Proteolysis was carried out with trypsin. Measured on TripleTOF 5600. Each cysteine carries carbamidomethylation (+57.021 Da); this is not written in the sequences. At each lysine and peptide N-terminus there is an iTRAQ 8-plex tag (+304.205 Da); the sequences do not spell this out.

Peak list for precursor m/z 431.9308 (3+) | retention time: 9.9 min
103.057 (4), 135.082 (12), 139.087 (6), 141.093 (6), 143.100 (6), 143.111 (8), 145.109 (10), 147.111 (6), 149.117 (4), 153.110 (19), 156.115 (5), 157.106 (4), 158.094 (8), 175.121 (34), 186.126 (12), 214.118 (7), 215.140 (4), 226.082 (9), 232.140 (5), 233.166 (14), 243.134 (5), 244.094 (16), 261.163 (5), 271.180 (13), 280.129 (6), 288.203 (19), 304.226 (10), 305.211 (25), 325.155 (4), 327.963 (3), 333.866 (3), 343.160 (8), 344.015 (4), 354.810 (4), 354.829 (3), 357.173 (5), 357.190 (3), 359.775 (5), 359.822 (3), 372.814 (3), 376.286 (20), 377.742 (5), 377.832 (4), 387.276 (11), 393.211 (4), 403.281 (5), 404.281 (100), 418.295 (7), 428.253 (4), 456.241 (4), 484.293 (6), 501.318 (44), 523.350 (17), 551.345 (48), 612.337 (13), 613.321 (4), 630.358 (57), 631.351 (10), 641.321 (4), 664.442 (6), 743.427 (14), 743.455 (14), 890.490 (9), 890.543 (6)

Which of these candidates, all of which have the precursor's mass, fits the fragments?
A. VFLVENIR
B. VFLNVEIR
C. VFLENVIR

Final answer: C, VFLENVIR. Ion types: b and y; matched: 7 for A, 7 for B and 9 for C.

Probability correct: 0.99
Assignments:
  404.281 b1+
  630.358 y5+
  551.345 b2+
  501.318 y4+
  175.121 y1+
  376.286 a1+
  288.203 y2+
  523.350 a2+
  244.094 int EN
  233.166 int FL-CO
  743.455 y6+
  612.337 y5-H2O+
  271.180 y2-NH3+
  186.126 int NV-CO
  387.276 y3+
  890.490 b5-NH3+
  226.082 int EN-H2O
  158.094 y1-NH3+
  214.118 int NV
  664.442 b3+
  484.293 y4-NH3+
  243.134 int LE
  261.163 int FL
  215.140 int LE-CO
  613.321 y5-NH3+